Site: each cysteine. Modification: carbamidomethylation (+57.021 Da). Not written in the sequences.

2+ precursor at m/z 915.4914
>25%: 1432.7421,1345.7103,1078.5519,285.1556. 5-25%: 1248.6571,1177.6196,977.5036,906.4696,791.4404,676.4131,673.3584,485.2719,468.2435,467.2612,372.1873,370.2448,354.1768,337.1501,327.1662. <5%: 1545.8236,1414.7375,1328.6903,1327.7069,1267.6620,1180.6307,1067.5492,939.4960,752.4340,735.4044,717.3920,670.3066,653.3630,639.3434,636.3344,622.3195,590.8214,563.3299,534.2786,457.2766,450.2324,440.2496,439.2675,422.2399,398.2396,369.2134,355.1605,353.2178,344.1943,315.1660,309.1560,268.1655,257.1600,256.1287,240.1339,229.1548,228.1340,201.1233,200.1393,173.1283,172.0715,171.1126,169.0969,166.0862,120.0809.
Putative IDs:
1. IGNLSPAVTADDLRQLF (99%)
PTMs: none
Precursor error: -0.0 ppm
Share of listed intensity explained: 84%
Backbone bonds with an ion: 13 of 16
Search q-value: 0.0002
From protein: Insulin-like growth factor 2 mRNA-binding protein 2 (IGF2BP2, Q9Y6M1)
Residues whose order the peaks leave open: I1-G2, R14-L16
Peak annotations:
mz,ion
166.09,y1
563.33,y4
676.41,y5
791.44,y6
906.47,y7
977.50,y8
1078.55,y9
1177.62,y10
1248.66,y11
1345.71,y12
673.36,y12^2
1432.74,y13
1545.82,y14
171.11,b2
285.16,b3
398.24,b4
485.27,b5
653.36,b7
752.43,b8
1267.66,b13
1327.71,y12-H2O
1328.69,y12-NH3
1414.74,y13-H2O
467.26,b5-H2O
468.24,b5-NH3
636.33,b7-NH3
735.40,b8-NH3
257.16,a3
370.24,a4
457.28,a5
169.10,int. PA
172.07,int. GN
173.13,int. LS-CO
200.14,int. NL-CO
201.12,int. LS
228.13,int. NL
256.13,int. SPA
268.17,int. PAV
315.17,int. NLS
369.21,int. LSPA
372.19,int. GNLS
440.25,int. PAVTA
120.08,immonium F

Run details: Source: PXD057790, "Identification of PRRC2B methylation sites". The sample originates from Homo sapiens. Recorded for this sample: strain: HEK 293T; extract: chymotrypsin digest. The proteins had been digested by chymotrypsin. Instrument and fragmentation method: Q Exactive, HCD.